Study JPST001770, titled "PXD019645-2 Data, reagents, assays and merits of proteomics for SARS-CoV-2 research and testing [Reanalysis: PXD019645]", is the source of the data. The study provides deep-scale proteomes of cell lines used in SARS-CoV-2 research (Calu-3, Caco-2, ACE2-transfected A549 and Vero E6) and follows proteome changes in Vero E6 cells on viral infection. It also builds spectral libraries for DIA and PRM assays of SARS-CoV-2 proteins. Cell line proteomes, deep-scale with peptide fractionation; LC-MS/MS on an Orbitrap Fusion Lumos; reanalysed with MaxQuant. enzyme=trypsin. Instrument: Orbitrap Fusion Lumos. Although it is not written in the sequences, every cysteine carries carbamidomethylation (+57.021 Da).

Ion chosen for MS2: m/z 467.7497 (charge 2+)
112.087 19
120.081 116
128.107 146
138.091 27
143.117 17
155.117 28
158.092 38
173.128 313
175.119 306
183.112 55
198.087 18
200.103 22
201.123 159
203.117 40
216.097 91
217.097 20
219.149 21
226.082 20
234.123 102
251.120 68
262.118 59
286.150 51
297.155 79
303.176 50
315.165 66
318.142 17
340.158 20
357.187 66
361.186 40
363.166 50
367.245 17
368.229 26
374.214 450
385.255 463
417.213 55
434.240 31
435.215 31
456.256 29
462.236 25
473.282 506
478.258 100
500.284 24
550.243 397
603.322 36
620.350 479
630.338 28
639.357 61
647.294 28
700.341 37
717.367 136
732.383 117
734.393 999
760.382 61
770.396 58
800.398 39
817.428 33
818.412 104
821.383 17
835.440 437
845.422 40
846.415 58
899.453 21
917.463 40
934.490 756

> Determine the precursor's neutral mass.
933.485 Da, i.e. (m/z − 1.00728) × 2.

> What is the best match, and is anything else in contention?
FMRDPIR
Estimated confidence: 0.90

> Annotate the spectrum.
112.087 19 imm R-17
120.081 116 imm F
128.107 146 unassigned
138.091 27 unassigned
143.117 17 unassigned
155.117 28 unassigned
158.092 38 y1-17
173.128 313 unassigned
175.119 306 y1
183.112 55 unassigned
198.087 18 unassigned
200.103 22 unassigned
201.123 159 unassigned
203.117 40 unassigned
216.097 91 unassigned
217.097 20 unassigned
219.149 21 unassigned
226.082 20 unassigned
234.123 102 unassigned
251.120 68 a2
262.118 59 unassigned
286.150 51 unassigned
297.155 79 unassigned
303.176 50 unassigned
315.165 66 unassigned
318.142 17 unassigned
340.158 20 unassigned
357.187 66 unassigned
361.186 40 unassigned
363.166 50 unassigned
367.245 17 y3-18
368.229 26 y3-17
374.214 450 unassigned
385.255 463 y3
417.213 55 unassigned
434.240 31 unassigned
435.215 31 b3
456.256 29 unassigned
462.236 25 unassigned
473.282 506 unassigned
478.258 100 unassigned
500.284 24 y4
550.243 397 b4
603.322 36 unassigned
620.350 479 unassigned
630.338 28 unassigned
639.357 61 y5-17
647.294 28 b5
700.341 37 unassigned
717.367 136 unassigned
732.383 117 a6
734.393 999 unassigned
760.382 61 b6
770.396 58 y6-17
800.398 39 unassigned
817.428 33 unassigned
818.412 104 unassigned
821.383 17 unassigned
835.440 437 unassigned
845.422 40 unassigned
846.415 58 unassigned
899.453 21 unassigned
917.463 40 unassigned
934.490 756 precursor

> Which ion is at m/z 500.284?
m/z 500.284 is identified as y4, representing the last 4 residues (DPIR), charge 1+.

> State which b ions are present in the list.
b3, b4, b5 and b6.